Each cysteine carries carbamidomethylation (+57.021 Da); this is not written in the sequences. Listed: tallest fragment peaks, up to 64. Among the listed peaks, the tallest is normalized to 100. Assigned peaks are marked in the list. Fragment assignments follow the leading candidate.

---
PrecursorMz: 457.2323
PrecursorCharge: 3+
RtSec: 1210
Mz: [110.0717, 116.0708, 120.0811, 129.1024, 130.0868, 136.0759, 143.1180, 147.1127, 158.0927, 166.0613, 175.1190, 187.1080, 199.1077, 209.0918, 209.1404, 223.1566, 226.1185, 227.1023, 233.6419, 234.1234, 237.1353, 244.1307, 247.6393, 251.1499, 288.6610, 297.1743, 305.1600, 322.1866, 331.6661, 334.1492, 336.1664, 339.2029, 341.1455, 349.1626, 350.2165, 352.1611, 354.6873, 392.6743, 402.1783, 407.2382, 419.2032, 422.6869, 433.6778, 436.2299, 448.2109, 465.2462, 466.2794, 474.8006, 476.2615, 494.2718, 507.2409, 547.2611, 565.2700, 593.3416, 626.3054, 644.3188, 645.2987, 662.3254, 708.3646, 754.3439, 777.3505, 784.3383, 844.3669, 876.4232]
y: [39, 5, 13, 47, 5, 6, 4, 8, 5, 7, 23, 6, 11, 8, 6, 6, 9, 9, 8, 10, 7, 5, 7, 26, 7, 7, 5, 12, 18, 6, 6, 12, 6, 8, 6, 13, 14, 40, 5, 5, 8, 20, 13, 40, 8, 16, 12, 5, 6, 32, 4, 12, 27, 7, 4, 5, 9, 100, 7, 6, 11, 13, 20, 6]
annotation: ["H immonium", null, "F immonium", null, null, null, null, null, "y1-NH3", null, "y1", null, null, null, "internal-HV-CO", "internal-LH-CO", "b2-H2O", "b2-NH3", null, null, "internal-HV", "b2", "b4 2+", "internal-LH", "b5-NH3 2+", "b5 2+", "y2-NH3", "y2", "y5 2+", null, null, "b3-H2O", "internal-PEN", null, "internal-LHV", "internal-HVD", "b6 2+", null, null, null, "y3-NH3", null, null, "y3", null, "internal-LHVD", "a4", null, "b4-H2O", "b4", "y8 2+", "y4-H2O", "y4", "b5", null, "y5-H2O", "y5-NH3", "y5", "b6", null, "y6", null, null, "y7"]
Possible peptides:
* DKLHVDPENFR: 0.99
Mass error: -2.6 ppm
Explained intensity: 66%
Protein: Hemoglobin fetal subunit beta (P02081)
Protein positions: 93-103
Neutral mass: 1368.675 Da
Residues the ladder does not order: D1-K2

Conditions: Sample species: Plasmodium falciparum 3D7. Recorded for this sample: material: asexual blood-stage parasites (saponin-isolated); genotype: PfCullin-2-cDDHA knock-in (HA-tagged); treatment: bait PfCullin-2-HA; extract: anti-HA immunoprecipitate. Digested with trypsin. Instrument and fragmentation method: Q Exactive HF, HCD.